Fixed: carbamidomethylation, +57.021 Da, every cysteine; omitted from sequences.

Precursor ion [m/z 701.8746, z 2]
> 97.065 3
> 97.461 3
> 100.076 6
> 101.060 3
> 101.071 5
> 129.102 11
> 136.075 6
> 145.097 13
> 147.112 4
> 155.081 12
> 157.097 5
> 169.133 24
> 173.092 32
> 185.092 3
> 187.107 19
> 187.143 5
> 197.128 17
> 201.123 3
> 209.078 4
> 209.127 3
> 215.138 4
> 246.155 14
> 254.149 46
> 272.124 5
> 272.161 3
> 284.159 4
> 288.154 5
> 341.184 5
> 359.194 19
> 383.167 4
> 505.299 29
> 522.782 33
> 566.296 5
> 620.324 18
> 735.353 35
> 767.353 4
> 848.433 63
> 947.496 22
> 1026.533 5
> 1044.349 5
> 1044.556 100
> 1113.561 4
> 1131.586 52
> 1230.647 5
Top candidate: ATVSPVLDDGSTIK
Conf.: confident
Monoisotopic mass: 1401.7351 Da; Precursor error: -0.3 ppm; Matched intensity: 90%; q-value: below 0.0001; Species: Chlamydomonas reinhardtii; Order taken from the database: A1-T2, G10-I13
Fragment annotation: {"1044.56": "y10", "848.43": "y8", "1131.59": "y11", "254.15": "b3-18", "735.35": "y7", "522.78": "y10^2", "173.09": "b2", "505.30": "y5", "169.13": "internal-PV-28", "947.50": "y9", "187.11": "internal-VS", "359.19": "b4", "620.32": "y6", "197.13": "internal-PV", "145.10": "a2", "155.08": "b2-18", "129.10": "y1-18", "566.30": "y11^2", "1026.53": "y10-18", "157.10": "internal-SP-28", "1230.65": "y12", "187.14": "internal-TI-28", "288.15": "internal-TVS", "341.18": "b4-18", "1113.56": "y11-18", "215.14": "internal-TI", "284.16": "internal-VSP", "147.11": "y1", "201.12": "internal-TV", "272.16": "b3", "185.09": "internal-SP"}

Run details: The sample originates from Chlamydomonas reinhardtii. Recorded for this sample: material: soluble secretome of mating gametes; extract: SDS-PAGE gel slice, tryptic digest. Protein digestion was performed with trypsin. Data were collected on Orbitrap Fusion.